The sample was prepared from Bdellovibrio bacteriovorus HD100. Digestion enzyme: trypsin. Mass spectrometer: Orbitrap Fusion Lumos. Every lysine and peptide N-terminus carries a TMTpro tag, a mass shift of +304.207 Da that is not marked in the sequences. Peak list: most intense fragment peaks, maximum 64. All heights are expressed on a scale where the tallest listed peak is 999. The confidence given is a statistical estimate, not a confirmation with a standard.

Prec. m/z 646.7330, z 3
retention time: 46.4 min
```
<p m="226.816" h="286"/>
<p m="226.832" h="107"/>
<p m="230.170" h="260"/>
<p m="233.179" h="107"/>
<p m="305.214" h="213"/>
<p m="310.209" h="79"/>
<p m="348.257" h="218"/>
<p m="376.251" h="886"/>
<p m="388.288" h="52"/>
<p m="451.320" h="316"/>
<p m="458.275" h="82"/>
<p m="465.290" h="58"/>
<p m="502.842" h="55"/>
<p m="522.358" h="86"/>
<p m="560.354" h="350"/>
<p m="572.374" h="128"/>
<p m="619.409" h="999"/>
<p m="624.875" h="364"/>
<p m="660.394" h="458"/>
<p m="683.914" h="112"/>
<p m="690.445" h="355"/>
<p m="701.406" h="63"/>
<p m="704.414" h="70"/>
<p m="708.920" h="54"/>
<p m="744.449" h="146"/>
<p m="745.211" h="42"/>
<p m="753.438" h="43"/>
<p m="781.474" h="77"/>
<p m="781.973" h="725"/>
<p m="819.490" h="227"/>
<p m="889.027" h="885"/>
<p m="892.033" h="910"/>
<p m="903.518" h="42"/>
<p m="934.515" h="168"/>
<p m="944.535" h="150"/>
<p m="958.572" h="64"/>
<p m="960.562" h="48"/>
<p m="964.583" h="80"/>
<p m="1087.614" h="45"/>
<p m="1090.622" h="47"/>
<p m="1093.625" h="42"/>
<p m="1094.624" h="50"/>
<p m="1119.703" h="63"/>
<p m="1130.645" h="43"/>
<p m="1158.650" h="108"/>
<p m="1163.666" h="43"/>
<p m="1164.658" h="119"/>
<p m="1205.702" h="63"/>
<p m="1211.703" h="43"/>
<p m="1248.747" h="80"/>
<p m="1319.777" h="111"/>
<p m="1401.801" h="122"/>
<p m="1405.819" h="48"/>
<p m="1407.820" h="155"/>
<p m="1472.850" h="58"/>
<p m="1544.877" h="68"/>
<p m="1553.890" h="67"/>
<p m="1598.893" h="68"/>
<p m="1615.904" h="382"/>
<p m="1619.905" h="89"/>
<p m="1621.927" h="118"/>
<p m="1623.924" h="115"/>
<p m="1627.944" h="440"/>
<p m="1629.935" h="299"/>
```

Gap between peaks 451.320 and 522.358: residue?
Taking the difference yields 71.038, in agreement with alanine (A), residue mass 71.037.

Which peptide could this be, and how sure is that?
APVKDEAPAK [99%]

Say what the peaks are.
y1+ = 451.320, y2+ = 522.358, y3+ = 619.409, y3++ = 310.209, y4+ = 690.445, y5+ = 819.490, y6+ = 934.515, y7++ = 683.914, y9++ = 781.973, b1+ = 376.251, b3+ = 572.374, b4++ = 502.842, b5+ = 1119.703, b5++ = 560.354, b6+ = 1248.747, b6++ = 624.875, b7+ = 1319.777, b7++ = 660.394, b8++ = 708.920, a1+ = 348.257, internal-PVKDEA = 944.535, intact tag = 305.214

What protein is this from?
Endonuclease/exonuclease/phosphatase domain-containing protein (Bd2360, Q6MKM8), residues 372 to 381.

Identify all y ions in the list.
y1, y2, y3, y4, y5, y6, y7 and y9.

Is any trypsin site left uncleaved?
Missed cleavage count: 1; located after K4.